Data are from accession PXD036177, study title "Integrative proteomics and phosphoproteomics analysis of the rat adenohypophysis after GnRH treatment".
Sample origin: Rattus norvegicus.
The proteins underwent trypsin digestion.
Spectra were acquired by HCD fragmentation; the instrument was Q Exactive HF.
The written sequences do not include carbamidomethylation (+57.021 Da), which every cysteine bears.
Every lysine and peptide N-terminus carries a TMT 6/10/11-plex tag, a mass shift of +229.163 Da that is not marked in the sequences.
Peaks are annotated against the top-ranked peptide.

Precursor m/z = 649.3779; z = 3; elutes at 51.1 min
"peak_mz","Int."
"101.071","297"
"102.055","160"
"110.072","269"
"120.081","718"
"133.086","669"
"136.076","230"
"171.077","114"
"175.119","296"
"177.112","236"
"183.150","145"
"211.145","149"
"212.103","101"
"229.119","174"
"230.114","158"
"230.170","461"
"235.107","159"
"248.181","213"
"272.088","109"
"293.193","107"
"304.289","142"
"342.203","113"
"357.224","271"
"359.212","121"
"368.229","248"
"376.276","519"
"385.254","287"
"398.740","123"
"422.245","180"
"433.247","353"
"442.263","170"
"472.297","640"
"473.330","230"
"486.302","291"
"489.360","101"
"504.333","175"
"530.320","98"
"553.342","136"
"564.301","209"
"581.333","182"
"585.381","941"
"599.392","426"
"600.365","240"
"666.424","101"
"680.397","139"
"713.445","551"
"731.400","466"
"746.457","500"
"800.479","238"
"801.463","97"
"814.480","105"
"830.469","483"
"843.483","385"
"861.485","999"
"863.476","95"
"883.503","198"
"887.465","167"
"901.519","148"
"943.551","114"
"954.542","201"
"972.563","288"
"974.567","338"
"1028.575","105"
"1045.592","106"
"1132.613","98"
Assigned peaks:
m/z 175.119: y1
m/z 385.254: y3
m/z 486.302: y4
m/z 599.392: y5
m/z 746.457: y6
m/z 861.485: y7
m/z 974.567: y8
m/z 1045.592: y9
m/z 359.212: b1
m/z 472.297: b2
m/z 585.381: b3
m/z 713.445: b4
m/z 814.480: b5
m/z 901.519: b6
m/z 972.563: b7
m/z 368.229: y3-17
m/z 843.483: y7-18
m/z 422.245: y7-18^2
m/z 1028.575: y9-17
m/z 883.503: b6-18
m/z 954.542: b7-18
m/z 183.150: internal PL-28
m/z 211.145: internal PL
m/z 212.103: internal QT-18
m/z 229.119: internal LN[Deamidated]
m/z 230.114: internal QT
m/z 101.071: immonium Q
m/z 102.055: immonium E
m/z 120.081: immonium F
m/z 230.170: tag ion
Likeliest peptide: ELIQTSALN[Deamidated]FLTPLR
Estimated probability: 99%
Not ruled out: none close
Theoretical neutral mass: 1945.1087 Da
Backbone bonds with an ion: 13 of 14
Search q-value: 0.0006
Neutral mass: 1945.112 Da